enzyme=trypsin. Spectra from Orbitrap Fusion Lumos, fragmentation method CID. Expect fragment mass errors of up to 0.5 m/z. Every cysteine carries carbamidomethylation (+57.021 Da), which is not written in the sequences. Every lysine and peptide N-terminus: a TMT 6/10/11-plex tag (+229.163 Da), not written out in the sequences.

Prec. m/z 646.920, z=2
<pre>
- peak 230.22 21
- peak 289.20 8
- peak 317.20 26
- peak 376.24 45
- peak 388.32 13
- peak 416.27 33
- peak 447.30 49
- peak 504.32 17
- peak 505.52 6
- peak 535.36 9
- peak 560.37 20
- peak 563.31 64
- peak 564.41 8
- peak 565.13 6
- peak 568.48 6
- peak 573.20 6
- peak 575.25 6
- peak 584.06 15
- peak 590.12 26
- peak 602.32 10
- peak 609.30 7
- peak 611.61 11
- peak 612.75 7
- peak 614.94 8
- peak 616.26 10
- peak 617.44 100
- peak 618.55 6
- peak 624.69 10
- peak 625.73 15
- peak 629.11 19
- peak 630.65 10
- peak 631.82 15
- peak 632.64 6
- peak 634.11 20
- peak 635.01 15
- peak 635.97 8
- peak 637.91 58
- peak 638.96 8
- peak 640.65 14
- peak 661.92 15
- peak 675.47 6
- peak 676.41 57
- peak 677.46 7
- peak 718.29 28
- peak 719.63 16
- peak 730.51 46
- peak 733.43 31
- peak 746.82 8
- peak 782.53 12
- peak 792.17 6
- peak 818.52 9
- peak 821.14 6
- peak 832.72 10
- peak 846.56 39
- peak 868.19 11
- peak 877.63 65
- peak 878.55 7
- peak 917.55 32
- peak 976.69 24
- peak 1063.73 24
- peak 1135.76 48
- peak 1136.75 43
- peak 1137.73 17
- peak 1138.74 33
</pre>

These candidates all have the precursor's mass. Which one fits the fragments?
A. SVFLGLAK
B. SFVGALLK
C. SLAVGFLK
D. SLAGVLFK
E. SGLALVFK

It is A, SVFLGLAK. Matched ions (b and y): 14 for A, 7 for B, 6 for C, 6 for D and 4 for E.

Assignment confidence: very strong, 99%
Peak identities:
289.20,a1
317.20,b1
376.24,y1
388.32,a2
416.27,b2
447.30,y2
535.36,a3
560.37,y3
563.31,b3
564.41,b3 iso1
617.44,y4
618.55,y4 iso1
637.91,precursor-H2O++
676.41,b4
677.46,b4 iso1
730.51,y5
733.43,b5
818.52,a6
846.56,b6
877.63,y6
878.55,y6 iso1
917.55,b7
976.69,y7